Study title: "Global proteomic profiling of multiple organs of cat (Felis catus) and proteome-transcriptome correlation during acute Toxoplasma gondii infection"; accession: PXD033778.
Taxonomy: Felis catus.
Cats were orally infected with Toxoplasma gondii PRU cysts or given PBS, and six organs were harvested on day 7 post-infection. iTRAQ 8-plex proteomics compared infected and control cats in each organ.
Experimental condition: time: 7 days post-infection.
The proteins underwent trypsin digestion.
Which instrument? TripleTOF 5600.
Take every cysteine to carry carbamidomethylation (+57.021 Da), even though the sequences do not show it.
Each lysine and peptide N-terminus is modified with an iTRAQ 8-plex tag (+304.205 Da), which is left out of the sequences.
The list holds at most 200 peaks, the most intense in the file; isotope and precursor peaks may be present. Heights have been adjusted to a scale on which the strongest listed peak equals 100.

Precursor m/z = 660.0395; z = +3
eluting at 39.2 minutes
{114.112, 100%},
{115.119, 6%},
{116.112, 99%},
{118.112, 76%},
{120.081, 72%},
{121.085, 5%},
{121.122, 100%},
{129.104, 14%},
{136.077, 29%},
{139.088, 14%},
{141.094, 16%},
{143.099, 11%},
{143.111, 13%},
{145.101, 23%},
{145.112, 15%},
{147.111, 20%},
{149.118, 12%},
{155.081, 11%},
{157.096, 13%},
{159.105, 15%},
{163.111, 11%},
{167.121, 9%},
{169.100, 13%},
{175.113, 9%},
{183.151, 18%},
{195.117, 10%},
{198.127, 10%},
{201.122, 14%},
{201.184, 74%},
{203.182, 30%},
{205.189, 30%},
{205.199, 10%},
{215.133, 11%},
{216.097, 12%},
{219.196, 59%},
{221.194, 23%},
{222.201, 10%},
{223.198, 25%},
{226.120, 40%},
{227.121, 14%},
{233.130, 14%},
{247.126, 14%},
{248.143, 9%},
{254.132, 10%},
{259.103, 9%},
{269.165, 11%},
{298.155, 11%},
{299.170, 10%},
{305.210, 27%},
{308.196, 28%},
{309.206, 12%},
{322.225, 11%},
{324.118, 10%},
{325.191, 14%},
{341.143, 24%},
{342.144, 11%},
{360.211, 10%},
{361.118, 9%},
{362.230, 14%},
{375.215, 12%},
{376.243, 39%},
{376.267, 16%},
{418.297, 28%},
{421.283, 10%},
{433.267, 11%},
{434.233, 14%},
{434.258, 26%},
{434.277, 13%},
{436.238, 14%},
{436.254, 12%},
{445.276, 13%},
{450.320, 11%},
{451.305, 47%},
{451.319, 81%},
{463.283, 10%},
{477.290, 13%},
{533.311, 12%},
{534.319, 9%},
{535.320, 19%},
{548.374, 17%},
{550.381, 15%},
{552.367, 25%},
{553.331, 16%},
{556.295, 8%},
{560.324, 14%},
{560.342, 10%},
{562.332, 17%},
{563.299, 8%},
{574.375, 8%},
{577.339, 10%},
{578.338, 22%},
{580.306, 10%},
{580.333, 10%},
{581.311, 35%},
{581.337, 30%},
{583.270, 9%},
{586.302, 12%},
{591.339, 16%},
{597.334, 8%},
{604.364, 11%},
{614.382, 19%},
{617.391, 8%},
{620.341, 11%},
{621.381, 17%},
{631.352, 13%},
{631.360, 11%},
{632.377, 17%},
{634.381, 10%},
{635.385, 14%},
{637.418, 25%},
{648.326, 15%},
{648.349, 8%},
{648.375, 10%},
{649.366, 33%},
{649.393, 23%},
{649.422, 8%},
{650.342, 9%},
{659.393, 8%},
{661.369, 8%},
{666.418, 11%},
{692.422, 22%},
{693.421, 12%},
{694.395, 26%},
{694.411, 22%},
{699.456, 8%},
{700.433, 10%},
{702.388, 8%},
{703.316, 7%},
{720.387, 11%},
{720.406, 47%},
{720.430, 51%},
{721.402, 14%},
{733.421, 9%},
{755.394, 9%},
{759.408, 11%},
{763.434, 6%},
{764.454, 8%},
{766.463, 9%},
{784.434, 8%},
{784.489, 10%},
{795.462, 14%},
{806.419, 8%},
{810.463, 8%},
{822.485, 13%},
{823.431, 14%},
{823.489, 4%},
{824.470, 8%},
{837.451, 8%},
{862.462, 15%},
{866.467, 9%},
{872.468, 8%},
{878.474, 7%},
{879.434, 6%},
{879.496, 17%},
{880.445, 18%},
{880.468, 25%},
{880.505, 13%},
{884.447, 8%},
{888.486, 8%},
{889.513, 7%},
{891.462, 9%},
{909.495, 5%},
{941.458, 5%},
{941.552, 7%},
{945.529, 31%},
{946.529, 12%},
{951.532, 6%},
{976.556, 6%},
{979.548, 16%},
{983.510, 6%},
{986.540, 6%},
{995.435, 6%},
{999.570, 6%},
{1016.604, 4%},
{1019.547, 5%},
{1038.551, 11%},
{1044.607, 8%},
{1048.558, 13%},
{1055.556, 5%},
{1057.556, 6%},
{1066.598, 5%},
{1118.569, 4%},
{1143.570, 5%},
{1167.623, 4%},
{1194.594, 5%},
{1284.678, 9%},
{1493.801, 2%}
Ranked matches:
1. EFIEGVSQFSVK [0.90]
PTMs: only the fixed ones
Elemental formula: C77[13C]14H144N20[15N]2O26
Monoisotopic mass: 1977.1033 Da
Mass error: -3.3 ppm
Explained intensity: 23%
Bonds covered: 9 of 11
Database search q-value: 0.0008
Protein's organism: Felis catus
Precursor neutral mass: 1977.097 Da
Order not fixed by the main ion series: F2-I3, S7-Q8
Marked peaks: reporter ion (121.122), reporter ion (114.112), reporter ion (116.112), y1 (451.319), reporter ion (118.112), b1 (434.258), y3 (637.418), b5 (880.468), b3 (694.411), y8++ (578.338), a2 (553.331), b6 (979.548), b5-H2O (862.462), y2 (550.381), b7-H2O (1048.558), a3 (666.418), y4 (784.489), y4-H2O (766.463), y6 (999.570), reporter ion (115.119)